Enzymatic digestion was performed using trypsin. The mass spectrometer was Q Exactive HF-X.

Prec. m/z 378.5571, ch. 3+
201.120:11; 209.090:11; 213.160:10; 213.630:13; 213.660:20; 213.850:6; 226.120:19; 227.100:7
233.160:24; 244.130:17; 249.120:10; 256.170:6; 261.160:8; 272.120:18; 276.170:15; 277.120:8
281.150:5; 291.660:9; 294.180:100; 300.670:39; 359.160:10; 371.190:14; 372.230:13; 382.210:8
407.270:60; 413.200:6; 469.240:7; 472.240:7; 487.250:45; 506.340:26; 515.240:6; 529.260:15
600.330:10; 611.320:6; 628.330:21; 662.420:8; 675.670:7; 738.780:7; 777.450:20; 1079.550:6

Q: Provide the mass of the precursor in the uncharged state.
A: It comes to 1132.649 Da, via (m/z − 1.00728) × 3.

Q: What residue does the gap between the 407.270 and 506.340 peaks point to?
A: The separation is 99.070, consistent with valine (V) at residue mass 99.068.

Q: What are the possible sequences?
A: LDKDGVVLFK
Confidence: 0.99
Lower-ranked matches: n/a

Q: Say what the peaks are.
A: y2 (294.180), y3 (407.270), y4 (506.340), y6 (662.420), y7 (777.450), b4 (472.240), b5 (529.260), b6 (628.330), y2-H2O (276.170), a2 (201.120), internal VL (213.160), internal DK (244.130), internal LF (261.160), internal DGVV (371.190)

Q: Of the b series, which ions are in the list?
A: b4, b5 and b6.

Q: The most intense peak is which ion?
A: It is y2 at m/z 294.180: the last 2 residues (FK), charge 1+.